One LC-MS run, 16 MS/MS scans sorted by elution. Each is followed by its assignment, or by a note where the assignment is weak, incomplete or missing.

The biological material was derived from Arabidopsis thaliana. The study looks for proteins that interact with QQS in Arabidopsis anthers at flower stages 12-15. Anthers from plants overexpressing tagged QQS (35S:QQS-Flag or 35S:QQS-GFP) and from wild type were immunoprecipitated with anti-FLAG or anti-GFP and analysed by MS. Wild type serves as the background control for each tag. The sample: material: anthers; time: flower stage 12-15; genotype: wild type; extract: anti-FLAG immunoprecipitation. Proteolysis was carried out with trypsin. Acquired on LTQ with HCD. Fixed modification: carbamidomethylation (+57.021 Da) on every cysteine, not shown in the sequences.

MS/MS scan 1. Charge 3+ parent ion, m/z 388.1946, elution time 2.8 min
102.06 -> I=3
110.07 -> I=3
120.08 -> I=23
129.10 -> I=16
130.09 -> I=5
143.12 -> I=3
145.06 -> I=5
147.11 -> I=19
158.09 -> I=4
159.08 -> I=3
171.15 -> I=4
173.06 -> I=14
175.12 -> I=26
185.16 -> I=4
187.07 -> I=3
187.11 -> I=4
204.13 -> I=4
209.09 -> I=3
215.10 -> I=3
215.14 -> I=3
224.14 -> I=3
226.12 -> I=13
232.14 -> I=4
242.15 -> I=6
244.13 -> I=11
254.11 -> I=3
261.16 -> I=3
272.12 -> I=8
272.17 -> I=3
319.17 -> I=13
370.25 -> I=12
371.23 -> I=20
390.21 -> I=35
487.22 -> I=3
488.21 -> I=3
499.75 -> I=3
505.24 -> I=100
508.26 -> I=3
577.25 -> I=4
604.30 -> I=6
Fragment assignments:
| m/z | ion |
|---|---|
| 147.11 | y1 +K |
| 244.13 | b5++ |
| 129.10 | y1-H2O |
| 130.09 | y1-NH3 |
| 102.06 | E immonium |
Top hit: KATEGQGSEQK
Conf.: weak

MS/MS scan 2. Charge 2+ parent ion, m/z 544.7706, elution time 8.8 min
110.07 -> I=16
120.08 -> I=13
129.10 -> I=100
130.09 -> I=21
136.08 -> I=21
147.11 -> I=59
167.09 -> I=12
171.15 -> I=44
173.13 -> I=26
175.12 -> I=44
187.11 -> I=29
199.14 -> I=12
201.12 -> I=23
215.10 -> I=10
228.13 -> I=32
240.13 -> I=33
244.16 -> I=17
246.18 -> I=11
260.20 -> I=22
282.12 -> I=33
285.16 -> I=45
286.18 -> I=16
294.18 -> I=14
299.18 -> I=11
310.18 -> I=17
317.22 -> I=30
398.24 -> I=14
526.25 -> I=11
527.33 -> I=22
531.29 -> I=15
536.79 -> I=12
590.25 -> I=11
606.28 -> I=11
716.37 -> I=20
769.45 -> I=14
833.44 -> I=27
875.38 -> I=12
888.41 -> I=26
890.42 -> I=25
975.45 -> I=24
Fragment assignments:
| m/z | ion |
|---|---|
| 175.12 | y1 +R |
| 531.29 | y4 +EIN |
| 716.37 | y6 +GQ |
| 888.41 | y8 +GD |
| 975.45 | y9 +S |
| 201.12 | b2 +LS |
| 240.13 | b3-H2O |
| 173.13 | a2 |
Top hit: LSGDGQEINR
Conf.: very strong

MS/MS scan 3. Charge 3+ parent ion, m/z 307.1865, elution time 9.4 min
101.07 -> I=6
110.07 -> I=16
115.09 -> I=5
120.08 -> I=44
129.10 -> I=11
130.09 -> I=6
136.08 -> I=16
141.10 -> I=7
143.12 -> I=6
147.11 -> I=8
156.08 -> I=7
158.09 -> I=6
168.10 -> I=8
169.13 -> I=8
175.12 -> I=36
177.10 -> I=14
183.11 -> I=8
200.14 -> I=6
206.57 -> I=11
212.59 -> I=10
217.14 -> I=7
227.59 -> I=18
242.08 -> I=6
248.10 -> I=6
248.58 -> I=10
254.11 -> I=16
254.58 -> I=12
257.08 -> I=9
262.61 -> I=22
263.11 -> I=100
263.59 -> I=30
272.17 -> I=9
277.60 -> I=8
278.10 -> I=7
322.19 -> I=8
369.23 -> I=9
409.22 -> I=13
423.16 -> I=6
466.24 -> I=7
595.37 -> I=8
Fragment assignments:
| m/z | ion |
|---|---|
| 175.12 | y1 +R |
| 595.37 | y5 |
| 158.09 | y1-NH3 |
| 200.14 | a2 |
| 101.07 | Q immonium |
| 110.07 | H immonium |
Top hit: VQPAVIHR
Conf.: weak

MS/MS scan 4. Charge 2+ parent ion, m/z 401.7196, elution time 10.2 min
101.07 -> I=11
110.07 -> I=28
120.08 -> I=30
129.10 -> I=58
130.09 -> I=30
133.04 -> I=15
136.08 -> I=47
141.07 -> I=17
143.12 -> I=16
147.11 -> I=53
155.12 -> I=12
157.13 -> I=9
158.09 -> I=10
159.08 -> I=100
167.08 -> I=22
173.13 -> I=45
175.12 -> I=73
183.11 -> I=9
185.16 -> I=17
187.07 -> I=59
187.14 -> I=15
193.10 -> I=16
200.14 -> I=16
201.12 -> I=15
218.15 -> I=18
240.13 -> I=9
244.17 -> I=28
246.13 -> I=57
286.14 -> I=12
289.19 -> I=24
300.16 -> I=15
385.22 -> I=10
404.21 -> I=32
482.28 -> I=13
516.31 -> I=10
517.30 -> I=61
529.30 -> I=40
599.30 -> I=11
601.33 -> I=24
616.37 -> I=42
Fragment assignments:
| m/z | ion |
|---|---|
| 147.11 | y1 +K |
| 218.15 | y2 +A |
| 289.19 | y3 +A |
| 404.21 | y4 +D |
| 517.30 | y5 +I |
| 616.37 | y6 +V |
| 187.07 | b2 +DA |
| 286.14 | b3 +V |
| 129.10 | y1-H2O |
| 130.09 | y1-NH3 |
| 200.14 | y2-H2O |
| 201.12 | y2-NH3 |
| 159.08 | a2 |
| 300.16 | int. IDA |
Top hit: DAVIDAAK
Conf.: very strong

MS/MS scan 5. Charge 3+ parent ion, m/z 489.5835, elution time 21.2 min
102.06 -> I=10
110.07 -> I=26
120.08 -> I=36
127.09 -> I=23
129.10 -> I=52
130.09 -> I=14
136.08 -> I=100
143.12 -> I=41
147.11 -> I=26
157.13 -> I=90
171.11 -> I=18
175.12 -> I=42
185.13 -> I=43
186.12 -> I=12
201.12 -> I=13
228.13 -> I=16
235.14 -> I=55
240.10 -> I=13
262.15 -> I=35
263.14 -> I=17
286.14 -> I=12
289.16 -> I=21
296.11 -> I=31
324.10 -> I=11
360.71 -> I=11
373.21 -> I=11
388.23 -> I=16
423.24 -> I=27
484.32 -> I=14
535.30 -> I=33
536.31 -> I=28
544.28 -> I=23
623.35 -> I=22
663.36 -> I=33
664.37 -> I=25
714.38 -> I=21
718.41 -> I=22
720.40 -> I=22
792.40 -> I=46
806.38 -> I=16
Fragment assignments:
| m/z | ion |
|---|---|
| 175.12 | y1 +R |
| 423.24 | y3 +TF |
| 536.31 | y4 +L |
| 623.35 | y5 +S |
| 720.40 | y6 +P |
| 360.71 | y6++ |
| 102.06 | E immonium |
| 120.08 | F immonium |
Top hit: IKNEM[+15.9949]DPSLTFR
Conf.: strong

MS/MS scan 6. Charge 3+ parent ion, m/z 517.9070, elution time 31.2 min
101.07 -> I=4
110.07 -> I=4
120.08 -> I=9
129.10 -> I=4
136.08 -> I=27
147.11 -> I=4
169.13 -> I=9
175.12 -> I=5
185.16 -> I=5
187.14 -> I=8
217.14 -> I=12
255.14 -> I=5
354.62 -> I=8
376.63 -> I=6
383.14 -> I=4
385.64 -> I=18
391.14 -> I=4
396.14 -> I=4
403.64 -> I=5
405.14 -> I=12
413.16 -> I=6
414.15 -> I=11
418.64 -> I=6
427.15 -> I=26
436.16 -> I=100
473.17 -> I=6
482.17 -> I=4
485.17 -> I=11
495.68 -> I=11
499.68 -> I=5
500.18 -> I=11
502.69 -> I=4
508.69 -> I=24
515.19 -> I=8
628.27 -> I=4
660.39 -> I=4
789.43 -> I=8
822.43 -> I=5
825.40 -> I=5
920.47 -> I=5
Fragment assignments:
| m/z | ion |
|---|---|
| 147.11 | y1 +K |
| 515.19 | b4 |
| 628.27 | b5 +L |
| 129.10 | y1-H2O |
| 101.07 | Q immonium |
| 110.07 | H immonium |
| 120.08 | F immonium |
Top hit: HDFDLQAASFSADK
Conf.: weak

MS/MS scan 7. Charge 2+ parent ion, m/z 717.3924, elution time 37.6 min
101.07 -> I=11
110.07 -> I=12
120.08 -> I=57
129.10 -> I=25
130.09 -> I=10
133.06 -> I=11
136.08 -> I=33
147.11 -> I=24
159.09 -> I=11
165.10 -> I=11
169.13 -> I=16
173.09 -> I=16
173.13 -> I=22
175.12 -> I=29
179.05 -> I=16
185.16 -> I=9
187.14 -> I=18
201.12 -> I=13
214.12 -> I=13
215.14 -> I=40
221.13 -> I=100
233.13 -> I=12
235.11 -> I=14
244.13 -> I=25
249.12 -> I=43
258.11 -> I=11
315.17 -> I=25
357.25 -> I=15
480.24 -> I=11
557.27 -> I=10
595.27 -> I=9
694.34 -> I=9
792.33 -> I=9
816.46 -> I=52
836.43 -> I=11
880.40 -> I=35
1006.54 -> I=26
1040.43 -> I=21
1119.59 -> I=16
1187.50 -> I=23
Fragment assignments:
| m/z | ion |
|---|---|
| 147.11 | y1 +K |
| 836.43 | y8 |
| 1006.54 | y10 +GL |
| 173.09 | b2 +TA |
| 244.13 | b3 +A |
| 315.17 | b4 +A |
| 129.10 | y1-H2O |
| 130.09 | y1-NH3 |
Top hit: TAAAIGLTLDVSSSK
Conf.: strong
Likely interfering peptide: TFFCGEVDEGFK (2+, m/z 718.31): b2 249.12, y4 480.24, y5 595.27, y6 694.34, y8 880.40, y9 1040.43, y10 1187.50

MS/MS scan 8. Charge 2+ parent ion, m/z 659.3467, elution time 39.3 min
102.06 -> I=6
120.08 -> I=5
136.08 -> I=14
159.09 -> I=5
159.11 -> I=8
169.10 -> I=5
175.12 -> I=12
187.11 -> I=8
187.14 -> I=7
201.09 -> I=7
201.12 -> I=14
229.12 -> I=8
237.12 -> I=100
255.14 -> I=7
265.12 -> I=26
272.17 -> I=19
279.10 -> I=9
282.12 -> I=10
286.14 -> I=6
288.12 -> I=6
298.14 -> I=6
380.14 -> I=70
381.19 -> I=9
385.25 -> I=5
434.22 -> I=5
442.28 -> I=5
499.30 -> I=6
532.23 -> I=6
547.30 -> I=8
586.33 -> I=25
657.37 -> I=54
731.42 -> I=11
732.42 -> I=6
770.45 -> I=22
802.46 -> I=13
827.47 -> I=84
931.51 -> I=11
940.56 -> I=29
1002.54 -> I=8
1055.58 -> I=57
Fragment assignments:
| m/z | ion |
|---|---|
| 175.12 | y1 +R |
| 434.22 | y3 +QM |
| 547.30 | y4 +L |
| 731.42 | y6 +AL |
| 802.46 | y7 +A |
| 931.51 | y8 +E |
| 1002.54 | y9 +A |
| 187.11 | b2 +VS |
| 169.10 | b2-H2O |
| 298.14 | b3-H2O |
| 159.11 | a2 |
| 102.06 | E immonium |
Top hit: VSEAEAALLQMR
Conf.: strong

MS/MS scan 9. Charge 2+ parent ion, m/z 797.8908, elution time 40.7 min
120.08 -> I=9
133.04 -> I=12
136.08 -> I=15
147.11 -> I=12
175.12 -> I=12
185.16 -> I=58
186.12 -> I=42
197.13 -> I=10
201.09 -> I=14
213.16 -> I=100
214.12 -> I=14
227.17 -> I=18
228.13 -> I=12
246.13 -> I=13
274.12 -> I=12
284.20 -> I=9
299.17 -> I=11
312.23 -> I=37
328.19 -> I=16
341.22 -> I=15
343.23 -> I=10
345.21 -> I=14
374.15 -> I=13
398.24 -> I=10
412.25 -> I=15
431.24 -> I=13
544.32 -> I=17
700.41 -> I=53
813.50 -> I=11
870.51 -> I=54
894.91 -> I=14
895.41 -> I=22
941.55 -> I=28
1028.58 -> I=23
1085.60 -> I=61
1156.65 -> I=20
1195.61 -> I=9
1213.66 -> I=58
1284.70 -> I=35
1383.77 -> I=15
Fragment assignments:
| m/z | ion |
|---|---|
| 147.11 | y1 +K |
| 343.23 | y3 +PV |
| 1195.61 | y11 |
| 201.09 | b2 +AE |
| 120.08 | F immonium |
Top hit: AEAQGAEFVSFDPVK
Conf.: strong
Likely interfering peptide: IVVAGAGSAGIGVLNAAR (2+, m/z 798.47): y1 175.12, b2 213.16, b3 312.23, y4 431.24, y5 544.32, y7 700.41, y8 813.50, y9 870.51, y10 941.55, y11 1028.58, y12 1085.60, y13 1156.65, y14 1213.66, y15 1284.70, y16 1383.77

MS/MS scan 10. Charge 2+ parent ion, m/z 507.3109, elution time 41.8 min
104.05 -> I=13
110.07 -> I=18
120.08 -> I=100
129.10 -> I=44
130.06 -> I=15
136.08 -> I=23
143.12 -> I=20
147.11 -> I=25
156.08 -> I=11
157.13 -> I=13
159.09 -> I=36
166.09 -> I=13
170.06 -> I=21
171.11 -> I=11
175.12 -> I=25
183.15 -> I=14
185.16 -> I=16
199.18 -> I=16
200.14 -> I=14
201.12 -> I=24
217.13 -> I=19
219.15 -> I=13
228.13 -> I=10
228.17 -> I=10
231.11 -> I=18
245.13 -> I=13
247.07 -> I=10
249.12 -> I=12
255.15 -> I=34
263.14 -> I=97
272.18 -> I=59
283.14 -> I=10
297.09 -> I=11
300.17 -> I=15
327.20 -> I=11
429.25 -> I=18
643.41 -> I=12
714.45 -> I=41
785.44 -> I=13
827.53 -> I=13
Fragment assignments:
| m/z | ion |
|---|---|
| 147.11 | y1 +K |
| 643.41 | y7 |
| 714.45 | y8 +A |
| 827.53 | y9 +L |
| 300.17 | b2 +WL |
| 129.10 | y1-H2O |
| 228.17 | y2-H2O |
| 272.18 | a2 |
| 327.20 | int. LAAA |
| 159.09 | W immonium |
Top hit: WLAAAIAAVK
Conf.: strong

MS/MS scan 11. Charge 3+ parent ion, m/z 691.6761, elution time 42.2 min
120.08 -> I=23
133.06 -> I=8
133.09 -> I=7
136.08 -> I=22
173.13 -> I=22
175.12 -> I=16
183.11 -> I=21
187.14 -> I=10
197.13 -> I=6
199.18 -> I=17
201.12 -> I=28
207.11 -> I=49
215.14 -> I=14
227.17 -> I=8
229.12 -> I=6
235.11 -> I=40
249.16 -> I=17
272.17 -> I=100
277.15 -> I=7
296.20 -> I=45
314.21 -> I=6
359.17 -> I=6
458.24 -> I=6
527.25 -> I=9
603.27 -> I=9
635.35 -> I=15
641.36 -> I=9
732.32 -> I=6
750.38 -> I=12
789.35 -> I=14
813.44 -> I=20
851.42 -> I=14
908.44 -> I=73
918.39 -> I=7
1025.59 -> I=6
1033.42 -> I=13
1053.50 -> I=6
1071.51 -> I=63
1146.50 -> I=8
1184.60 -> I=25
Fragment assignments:
| m/z | ion |
|---|---|
| 175.12 | y1 +R |
| 227.17 | b2 +LI |
| 199.18 | a2 |
| 136.08 | Y immonium |
Top hit: LIAEALGDDGCGVHLDYVR
Conf.: weak
Likely interfering peptide: SFLDEWESDPR (2+, m/z 690.81): b2 235.11, y2 272.17, y5 603.27, y6 789.35, y7 918.39, y8 1033.42

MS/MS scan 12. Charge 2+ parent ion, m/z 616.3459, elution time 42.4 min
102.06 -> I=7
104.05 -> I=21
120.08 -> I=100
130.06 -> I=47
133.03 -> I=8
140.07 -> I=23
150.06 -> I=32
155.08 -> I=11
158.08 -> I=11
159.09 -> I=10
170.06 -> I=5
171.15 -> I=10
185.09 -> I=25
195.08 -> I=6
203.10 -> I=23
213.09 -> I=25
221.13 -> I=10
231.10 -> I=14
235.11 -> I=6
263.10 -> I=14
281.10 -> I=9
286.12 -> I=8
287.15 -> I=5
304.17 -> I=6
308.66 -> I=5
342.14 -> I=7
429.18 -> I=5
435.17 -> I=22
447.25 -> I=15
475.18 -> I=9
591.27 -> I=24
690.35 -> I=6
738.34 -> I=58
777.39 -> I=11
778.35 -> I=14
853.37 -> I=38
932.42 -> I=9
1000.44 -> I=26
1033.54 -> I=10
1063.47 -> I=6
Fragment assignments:
| m/z | ion |
|---|---|
| 1033.54 | y8 |
| 171.15 | a2 |
| 120.08 | F immonium |
Top hit: VVDLQQVFQR
Conf.: weak

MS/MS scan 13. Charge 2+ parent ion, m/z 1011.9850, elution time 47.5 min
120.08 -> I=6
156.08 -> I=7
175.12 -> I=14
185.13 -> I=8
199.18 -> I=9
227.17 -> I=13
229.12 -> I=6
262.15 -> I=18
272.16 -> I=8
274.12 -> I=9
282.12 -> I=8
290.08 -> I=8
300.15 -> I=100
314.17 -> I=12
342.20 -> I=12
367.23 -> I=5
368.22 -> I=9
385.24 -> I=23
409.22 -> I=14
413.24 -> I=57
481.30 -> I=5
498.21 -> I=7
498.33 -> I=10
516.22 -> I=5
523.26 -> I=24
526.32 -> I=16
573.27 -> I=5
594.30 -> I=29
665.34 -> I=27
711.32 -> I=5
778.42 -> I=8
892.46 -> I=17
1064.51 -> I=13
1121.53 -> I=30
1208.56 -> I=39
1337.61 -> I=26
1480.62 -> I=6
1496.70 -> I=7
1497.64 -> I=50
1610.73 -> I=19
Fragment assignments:
| m/z | ion |
|---|---|
| 175.12 | y1 +R |
| 262.15 | y2 +S |
| 409.22 | y3 +F |
| 523.26 | y4 +N |
| 594.30 | y5 +A |
| 665.34 | y6 +A |
| 778.42 | y7 +L |
| 892.46 | y8 +N |
| 1064.51 | y10 +GD |
| 1121.53 | y11 +G |
| 1208.56 | y12 +S |
| 1337.61 | y13 +E |
| 1497.64 | y14 +C |
| 1610.73 | y15 +L |
| 300.15 | b3 +ADL |
| 413.24 | b4 +L |
| 526.32 | b5 +L |
| 1480.62 | y14-NH3 |
| 272.16 | a3 |
| 385.24 | a4 |
| 498.33 | a5 |
| 185.13 | int. LA |
| 199.18 | int. LL-CO |
| 227.17 | int. LL |
| 229.12 | int. DL |
| 274.12 | int. LC |
| 290.08 | int. CE |
| 342.20 | int. DLL |
| 120.08 | F immonium |
Top hit: ADLLLCESGGDNLAANFSR
Conf.: very strong

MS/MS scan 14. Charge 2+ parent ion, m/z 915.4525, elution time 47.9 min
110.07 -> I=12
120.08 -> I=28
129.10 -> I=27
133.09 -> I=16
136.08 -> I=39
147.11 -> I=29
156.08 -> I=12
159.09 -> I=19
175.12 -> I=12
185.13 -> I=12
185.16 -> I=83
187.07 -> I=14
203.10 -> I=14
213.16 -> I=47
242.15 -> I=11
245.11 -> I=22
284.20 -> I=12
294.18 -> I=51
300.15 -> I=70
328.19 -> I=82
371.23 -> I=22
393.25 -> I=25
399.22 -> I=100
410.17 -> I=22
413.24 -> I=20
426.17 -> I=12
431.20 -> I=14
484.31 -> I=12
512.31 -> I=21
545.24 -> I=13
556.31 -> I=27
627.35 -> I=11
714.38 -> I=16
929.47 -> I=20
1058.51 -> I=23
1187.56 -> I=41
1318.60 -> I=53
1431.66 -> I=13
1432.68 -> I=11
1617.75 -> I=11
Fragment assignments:
| m/z | ion |
|---|---|
| 147.11 | y1 +K |
| 294.18 | y2 +F |
| 393.25 | y3 +V |
| 556.31 | y4 +Y |
| 627.35 | y5 +A |
| 714.38 | y6 +S |
| 929.47 | y8 +NT |
| 1058.51 | y9 +E |
| 1187.56 | y10 +E |
| 1318.60 | y11 +M |
| 1617.75 | y14 +DAL |
| 213.16 | b2 +VI |
| 328.19 | b3 +D |
| 399.22 | b4 +A |
| 512.31 | b5 +L |
| 129.10 | y1-H2O |
| 185.16 | a2 |
| 371.23 | a4 |
| 484.31 | a5 |
| 185.13 | int. AL |
| 187.07 | int. DA |
| 300.15 | int. IDA |
| 413.24 | int. IDAL |
| 431.20 | int. DALM |
| 120.08 | F immonium |
| 136.08 | Y immonium |
Top hit: VIDALMEENTSAYVFK
Conf.: very strong

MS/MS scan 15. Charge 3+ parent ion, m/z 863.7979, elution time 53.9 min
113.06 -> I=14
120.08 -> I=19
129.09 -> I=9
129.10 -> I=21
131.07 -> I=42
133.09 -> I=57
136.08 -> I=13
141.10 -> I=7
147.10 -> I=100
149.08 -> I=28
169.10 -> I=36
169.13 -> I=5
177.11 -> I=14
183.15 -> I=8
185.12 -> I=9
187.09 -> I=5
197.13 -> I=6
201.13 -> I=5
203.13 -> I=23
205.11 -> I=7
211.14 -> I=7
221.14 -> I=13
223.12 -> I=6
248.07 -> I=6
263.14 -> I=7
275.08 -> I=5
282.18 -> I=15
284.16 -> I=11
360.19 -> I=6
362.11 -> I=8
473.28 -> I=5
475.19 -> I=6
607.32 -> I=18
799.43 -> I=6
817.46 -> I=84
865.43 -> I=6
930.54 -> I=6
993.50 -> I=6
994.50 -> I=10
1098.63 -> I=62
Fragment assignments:
| m/z | ion |
|---|---|
| 607.32 | y5 |
| 930.54 | y8 +IPL |
| 1098.63 | y10 +PA |
| 817.46 | b7 |
| 799.43 | b7-H2O |
| 282.18 | int. LPA |
| 360.19 | int. PVY |
| 362.11 | int. SCN |
| 473.28 | int. PVYI |
| 475.19 | int. ISCN |
| 120.08 | F immonium |
| 136.08 | Y immonium |
Top hit: ESKPVYISISCNLPAIPLPTFSR
Conf.: weak

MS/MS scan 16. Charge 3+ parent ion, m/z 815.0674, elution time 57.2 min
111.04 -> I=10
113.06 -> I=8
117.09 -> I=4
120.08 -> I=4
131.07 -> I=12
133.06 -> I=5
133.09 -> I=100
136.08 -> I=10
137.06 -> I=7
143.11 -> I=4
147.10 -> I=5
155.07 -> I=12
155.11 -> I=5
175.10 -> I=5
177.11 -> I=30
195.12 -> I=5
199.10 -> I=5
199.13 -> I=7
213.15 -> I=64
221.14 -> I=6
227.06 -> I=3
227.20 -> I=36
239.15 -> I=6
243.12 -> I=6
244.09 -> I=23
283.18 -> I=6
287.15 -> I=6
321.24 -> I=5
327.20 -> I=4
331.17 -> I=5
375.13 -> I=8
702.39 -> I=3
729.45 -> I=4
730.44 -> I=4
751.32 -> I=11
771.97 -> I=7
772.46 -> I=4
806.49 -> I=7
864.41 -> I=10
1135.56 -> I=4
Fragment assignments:
| m/z | ion |
|---|---|
| 751.32 | y7 |
| 864.41 | y8 +L |
| 1135.56 | y11 +ATV |
| 244.09 | b2 +DQ |
| 375.13 | b3 +M |
| 227.06 | b2-NH3 |
| 136.08 | Y immonium |
Top hit: DQMIDTYLNTLATVLGSMEEAK
Conf.: weak